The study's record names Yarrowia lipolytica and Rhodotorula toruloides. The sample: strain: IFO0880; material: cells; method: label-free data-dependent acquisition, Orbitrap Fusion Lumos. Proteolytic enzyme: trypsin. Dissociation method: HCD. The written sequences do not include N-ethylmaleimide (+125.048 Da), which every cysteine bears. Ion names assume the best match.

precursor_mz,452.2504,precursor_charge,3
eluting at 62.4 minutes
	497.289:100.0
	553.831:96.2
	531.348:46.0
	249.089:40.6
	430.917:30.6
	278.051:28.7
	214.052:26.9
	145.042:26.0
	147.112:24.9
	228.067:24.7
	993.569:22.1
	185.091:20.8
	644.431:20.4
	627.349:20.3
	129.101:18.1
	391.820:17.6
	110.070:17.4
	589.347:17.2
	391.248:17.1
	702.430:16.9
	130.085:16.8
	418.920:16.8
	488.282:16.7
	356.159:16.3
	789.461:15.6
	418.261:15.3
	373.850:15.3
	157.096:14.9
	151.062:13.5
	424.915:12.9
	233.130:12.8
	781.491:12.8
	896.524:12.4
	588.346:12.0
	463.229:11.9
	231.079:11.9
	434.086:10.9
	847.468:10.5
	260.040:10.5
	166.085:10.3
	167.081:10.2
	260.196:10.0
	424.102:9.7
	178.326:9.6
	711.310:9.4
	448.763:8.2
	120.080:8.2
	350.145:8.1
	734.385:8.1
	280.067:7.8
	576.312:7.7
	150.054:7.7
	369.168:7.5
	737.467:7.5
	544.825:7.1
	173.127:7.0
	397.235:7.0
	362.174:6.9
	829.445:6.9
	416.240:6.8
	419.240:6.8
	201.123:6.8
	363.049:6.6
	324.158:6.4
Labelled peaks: y1 = 147.11, y2 = 260.20, y4 = 418.26, y5 = 531.35, y6 = 644.43, y7 = 781.49, y7^2 = 391.25, y8 = 896.52, y8^2 = 448.76, y9 = 993.57, y9^2 = 497.29, y10^2 = 553.83, y11^2 = 627.35, b2 = 249.09, b3 = 362.17, b6 = 711.31, b6^2 = 356.16, y1-H2O = 129.10, y1-NH3 = 130.09, y4-NH3^2 = 201.12, y9-H2O^2 = 488.28, y10-H2O^2 = 544.83, b2-CH4SO = 185.09, b2-H2O = 231.08, precursor-CH4SO^3 = 430.92, int PDH = 350.15, int LPDH = 463.23, int PDHIL = 576.31, imm H = 110.07
Candidate: TM(+15.99)LPDHILSALK - very high, 99%
Mods: oxidation on M2
Calculated mass: 1353.7326 Da
Mass error: -2.4 ppm
Observed mass: 1353.729 Da